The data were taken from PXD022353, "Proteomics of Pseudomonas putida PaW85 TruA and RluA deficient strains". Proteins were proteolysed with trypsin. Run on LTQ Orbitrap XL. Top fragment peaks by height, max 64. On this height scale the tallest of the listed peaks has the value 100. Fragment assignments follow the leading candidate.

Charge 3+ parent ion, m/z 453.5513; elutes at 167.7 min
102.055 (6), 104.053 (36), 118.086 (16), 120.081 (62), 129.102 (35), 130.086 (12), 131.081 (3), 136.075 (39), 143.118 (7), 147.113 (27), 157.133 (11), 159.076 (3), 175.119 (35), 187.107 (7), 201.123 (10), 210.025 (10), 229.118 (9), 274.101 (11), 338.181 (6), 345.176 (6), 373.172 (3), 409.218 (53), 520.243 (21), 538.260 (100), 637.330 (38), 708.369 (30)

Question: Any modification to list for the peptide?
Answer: No modifications to list.

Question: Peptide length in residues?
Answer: 12 amino acid residues.

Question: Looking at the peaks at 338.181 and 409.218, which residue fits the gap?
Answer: The gap amounts to 71.037; the matching residue is alanine (A) at residue mass 71.037.

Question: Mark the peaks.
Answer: 538.260 [y4] | 120.081 [imm. F] | 409.218 [y3] | 136.075 [imm. Y] | 637.330 [y5] | 104.053 [imm. M] | 175.119 [y1] | 708.369 [y6] | 520.243 [b5] | 274.101 [b3] | 201.123 [internal VE-CO] | 229.118 [internal VE] | 102.055 [imm. E] | 338.181 [y2] | 345.176 [a4] | 159.076 [b2] | 131.081 [a2] | 373.172 [b4]

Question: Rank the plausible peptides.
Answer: ASDVFMAVEAYR, 99%

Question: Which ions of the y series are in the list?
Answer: y1, y2, y3, y4, y5 and y6.

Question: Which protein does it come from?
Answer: 4-hydroxy-3-methylbut-2-en-1-yl diphosphate synthase (flavodoxin) (ispG, Q88PJ7), residues 182 to 193.